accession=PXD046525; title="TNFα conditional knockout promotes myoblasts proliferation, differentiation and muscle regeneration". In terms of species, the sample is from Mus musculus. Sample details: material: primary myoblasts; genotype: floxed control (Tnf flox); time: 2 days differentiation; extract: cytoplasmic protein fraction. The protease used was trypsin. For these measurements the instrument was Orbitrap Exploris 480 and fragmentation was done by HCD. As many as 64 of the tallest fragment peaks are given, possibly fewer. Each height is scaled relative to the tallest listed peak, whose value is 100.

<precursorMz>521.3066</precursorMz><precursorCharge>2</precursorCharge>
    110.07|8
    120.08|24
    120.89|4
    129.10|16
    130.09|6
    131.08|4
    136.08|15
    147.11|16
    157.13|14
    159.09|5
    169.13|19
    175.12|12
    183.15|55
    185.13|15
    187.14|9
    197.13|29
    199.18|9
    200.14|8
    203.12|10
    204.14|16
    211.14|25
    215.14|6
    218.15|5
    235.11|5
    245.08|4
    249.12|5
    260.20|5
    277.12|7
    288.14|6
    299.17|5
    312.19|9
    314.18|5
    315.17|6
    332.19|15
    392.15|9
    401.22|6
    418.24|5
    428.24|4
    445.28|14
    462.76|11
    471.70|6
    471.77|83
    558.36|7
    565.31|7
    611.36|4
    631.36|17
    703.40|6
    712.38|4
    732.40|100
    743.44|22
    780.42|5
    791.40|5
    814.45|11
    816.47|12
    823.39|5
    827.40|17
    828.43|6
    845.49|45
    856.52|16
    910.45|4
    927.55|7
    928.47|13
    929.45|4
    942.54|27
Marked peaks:
147.11	y(1)+
204.14	y(2)+
332.19	y(3)+
445.28	y(4)+
631.36	y(5)+
732.40	y(6)+
845.49	y(7)+
942.54	y(8)+
471.77	y(8)++
197.13	b(2)+
129.10	y(1)-H2O+
130.09	y(1)-NH3+
314.18	y(3)-H2O+
315.17	y(3)-NH3+
462.76	y(8)-H2O++
169.13	a(2)+
183.15	int(PI-CO)
187.14	int(IT-CO)
211.14	int(PI)
215.14	int(IT)
288.14	int(TW)
299.17	int(LQG)
312.19	int(PIT)
401.22	int(ITW)
159.09	W immonium
Top hit: VPITWLQGK, very likely, 90%
Molecular formula: C50H80N12O12; Monoisotopic mass: 1040.6019 Da; Precursor mass error: -3.1 ppm; Cleavages seen: 8 of 8; Protein: Type-2 angiotensin II receptor (Agtr2, P35374); Position in protein: 335-343; Organism: Mus musculus; Measured neutral mass: 1040.599 Da; Order not fixed by the main ion series: none